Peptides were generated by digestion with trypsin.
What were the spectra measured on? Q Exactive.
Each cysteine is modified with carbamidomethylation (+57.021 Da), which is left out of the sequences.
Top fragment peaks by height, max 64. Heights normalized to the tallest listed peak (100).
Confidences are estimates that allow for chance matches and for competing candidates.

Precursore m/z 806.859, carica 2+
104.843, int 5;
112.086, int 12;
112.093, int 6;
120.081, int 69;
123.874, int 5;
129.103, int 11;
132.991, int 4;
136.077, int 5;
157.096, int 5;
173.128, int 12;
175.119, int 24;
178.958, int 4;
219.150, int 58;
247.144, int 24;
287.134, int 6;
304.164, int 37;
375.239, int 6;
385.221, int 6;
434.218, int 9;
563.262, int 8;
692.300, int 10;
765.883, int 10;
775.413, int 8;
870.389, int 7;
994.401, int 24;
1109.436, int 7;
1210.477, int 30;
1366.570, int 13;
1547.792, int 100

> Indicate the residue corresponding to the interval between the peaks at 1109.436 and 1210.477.
The spacing of 101.041 matches threonine (T), whose residue mass is 101.048.

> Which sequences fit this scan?
FVGVTDGNMEEGAMR
Est. probability: 99%
Other contenders: none close

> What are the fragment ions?
112.09 -> imm(R-NH3), 120.08 -> imm(F), 129.10 -> int(VG-CO), 157.10 -> int(VG), 175.12 -> y1, 219.15 -> a2, 247.14 -> b2, 304.16 -> b3, 385.22 -> b4-H2O, 434.22 -> y4, 563.26 -> y5, 692.30 -> y6, 994.40 -> y9, 1109.44 -> y10, 1210.48 -> y11, 1366.57 -> y13

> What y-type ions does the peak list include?
y1, y4, y5, y6, y9, y10, y11 and y13.

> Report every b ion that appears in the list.
b2 and b3.